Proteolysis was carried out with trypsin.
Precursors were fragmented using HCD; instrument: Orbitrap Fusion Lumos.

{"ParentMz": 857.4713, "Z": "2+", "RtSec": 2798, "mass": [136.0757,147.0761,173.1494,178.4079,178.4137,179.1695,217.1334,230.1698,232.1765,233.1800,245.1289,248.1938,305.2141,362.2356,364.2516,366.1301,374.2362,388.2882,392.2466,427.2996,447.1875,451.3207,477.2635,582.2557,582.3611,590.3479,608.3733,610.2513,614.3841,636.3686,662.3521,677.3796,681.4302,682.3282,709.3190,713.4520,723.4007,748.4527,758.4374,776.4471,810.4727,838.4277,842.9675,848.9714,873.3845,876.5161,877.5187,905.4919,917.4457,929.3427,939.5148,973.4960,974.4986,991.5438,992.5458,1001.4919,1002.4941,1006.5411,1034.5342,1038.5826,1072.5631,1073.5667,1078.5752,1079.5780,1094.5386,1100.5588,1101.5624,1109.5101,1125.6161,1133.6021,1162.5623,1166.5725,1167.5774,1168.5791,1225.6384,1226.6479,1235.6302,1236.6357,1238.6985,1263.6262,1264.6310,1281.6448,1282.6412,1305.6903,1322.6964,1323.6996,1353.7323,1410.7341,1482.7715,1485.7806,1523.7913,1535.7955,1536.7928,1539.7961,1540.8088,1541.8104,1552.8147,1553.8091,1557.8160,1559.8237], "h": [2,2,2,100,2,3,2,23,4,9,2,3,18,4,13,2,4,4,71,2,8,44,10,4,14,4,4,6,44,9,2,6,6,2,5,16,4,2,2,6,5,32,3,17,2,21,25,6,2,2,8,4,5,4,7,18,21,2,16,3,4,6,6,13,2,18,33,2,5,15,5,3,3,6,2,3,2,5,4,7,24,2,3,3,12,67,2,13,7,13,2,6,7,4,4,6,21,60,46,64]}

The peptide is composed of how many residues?
Peptide length = 9 residues.

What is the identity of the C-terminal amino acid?
Lysine, K.

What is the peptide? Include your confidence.
(+304.21)-SPFSDYVYK(+304.21), near certain, 99%

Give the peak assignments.
b1 392.2466, y1 451.3207, y2 614.3841, b5 838.4277, y4 876.5161, b6 M+1 1002.4941, b6 1001.4919, b7 1100.5588, intact tag 305.2141, y3 713.4520, a1 364.2516, y8 1322.6964, b3 636.3686, int. PFSD 447.1875, b8 1263.6262, int. PFSDY 610.2513, y6 1078.5752, int. PFSDYV 709.3190, a6 M+1 974.4986, b4 723.4007, y5 991.5438, a6 973.4960, a7 1072.5631, a3 608.3733, y7 M+1 1226.6479, immonium Y 136.0757, y7 1225.6384, int. SDY 366.1301, a8 1235.6302

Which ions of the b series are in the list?
b1, b3, b4, b5, b6, b7 and b8.

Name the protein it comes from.
Dihydropyrimidinase-related protein 3 (DPYSL3, Q14195), residues 472 to 480.

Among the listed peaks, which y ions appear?
y1, y2, y3, y4, y5, y6, y7 and y8.